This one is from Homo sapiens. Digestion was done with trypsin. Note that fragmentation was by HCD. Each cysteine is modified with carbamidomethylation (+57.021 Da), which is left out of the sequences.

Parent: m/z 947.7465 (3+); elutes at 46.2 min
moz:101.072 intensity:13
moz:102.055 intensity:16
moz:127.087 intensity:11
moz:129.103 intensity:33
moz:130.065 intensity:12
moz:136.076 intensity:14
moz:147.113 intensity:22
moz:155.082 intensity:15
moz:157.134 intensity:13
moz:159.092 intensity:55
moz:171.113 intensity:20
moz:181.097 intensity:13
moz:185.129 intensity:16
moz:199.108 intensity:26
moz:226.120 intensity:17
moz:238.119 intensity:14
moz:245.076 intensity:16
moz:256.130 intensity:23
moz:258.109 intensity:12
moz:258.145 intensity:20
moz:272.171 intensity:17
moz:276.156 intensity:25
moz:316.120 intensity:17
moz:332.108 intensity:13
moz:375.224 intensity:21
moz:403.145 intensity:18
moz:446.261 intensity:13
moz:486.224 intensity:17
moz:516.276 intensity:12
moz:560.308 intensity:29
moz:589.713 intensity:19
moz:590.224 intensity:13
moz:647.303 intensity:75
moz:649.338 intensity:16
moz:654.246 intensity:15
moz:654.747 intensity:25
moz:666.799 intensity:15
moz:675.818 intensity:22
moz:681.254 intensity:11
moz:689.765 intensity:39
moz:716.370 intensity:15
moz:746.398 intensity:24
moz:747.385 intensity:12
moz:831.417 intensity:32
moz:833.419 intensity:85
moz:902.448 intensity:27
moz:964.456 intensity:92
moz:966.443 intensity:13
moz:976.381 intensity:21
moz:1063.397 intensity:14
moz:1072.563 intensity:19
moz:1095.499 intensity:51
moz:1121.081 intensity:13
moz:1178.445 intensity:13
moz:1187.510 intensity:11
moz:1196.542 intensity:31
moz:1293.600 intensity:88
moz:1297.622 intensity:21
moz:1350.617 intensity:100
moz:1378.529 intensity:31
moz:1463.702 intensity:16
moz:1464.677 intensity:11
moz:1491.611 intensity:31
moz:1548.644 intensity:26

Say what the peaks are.
y1 +K	147.113
y2 +E	276.156
y3 +V	375.224
y4 +A	446.261
y5 +N	560.308
y7 +SW	833.419
y8 +M	964.456
y9 +M	1095.499
y10 +T	1196.542
y11 +P	1293.600
y11(2+)	647.303
y12 +G	1350.617
y12(2+)	675.818
y13 +L	1463.702
b7	976.381
b9 +SD	1178.445
b10(2+) +E	654.246
b11 +A	1378.529
b11(2+)	689.765
b12 +L	1491.611
b13 +G	1548.644
y1-H2O	129.103
y2-H2O	258.145
y12-H2O(2+)	666.799
b11-NH3(2+)	681.254
int GP-CO	127.087
int GP	155.082
int AL-CO	157.134
int LG	171.113
int PT-H2O	181.097
int AL	185.129
int PT	199.108
int GPT-H2O	238.119
int DE	245.076
int GPT	256.130
int QE	258.109
int ESD	332.108
int SDEA	403.145
imm. Q	101.072
imm. E	102.055
imm. W	159.092

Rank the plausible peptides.
WEKDCQESDEALGPTMMSWNAVEK, very strong, 99%

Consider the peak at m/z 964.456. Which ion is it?
The signal at m/z 964.456 corresponds to y8, namely the last 8 residues (MSWNAVEK), charge 1+.

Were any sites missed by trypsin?
1 altogether: after K3.

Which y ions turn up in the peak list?
y1, y2, y3, y4, y5, y7, y8, y9, y10, y11, y12 and y13.